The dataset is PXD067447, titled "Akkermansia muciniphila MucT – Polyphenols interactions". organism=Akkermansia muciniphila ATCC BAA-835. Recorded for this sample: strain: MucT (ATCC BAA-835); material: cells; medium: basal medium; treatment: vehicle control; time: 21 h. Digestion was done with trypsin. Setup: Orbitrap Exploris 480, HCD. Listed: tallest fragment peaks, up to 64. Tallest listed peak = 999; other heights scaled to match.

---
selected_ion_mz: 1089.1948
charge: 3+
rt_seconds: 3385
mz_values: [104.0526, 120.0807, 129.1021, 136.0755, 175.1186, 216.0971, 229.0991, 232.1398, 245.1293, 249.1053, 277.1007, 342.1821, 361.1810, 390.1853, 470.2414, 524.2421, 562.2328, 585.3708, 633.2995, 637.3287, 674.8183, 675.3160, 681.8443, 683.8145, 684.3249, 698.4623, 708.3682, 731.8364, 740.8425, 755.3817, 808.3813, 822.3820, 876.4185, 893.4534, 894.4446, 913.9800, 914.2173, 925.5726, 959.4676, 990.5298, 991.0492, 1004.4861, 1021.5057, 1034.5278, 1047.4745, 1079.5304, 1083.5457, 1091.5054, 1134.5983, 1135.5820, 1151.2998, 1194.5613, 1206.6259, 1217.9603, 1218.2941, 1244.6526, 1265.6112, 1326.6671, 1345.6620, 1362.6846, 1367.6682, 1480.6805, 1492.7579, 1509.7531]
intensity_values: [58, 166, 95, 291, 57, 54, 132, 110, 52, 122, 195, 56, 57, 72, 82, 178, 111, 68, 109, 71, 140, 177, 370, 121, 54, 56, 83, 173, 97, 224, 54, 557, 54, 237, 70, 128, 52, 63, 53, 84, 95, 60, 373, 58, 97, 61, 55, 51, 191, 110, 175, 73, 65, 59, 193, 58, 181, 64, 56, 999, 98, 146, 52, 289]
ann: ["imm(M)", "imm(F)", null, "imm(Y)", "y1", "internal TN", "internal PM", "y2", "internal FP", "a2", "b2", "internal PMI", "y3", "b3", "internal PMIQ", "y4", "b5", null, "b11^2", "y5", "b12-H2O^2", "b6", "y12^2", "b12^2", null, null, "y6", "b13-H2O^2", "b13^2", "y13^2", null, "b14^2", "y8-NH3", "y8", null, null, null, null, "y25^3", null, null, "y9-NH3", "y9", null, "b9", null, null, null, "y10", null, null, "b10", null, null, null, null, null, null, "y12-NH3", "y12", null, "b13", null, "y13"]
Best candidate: [Delta:H(2)C(2)]-CFIGDLKEDFATNYIFPMIQANALYEGR
Probability correct: 80%
Observed mass: 3264.563 Da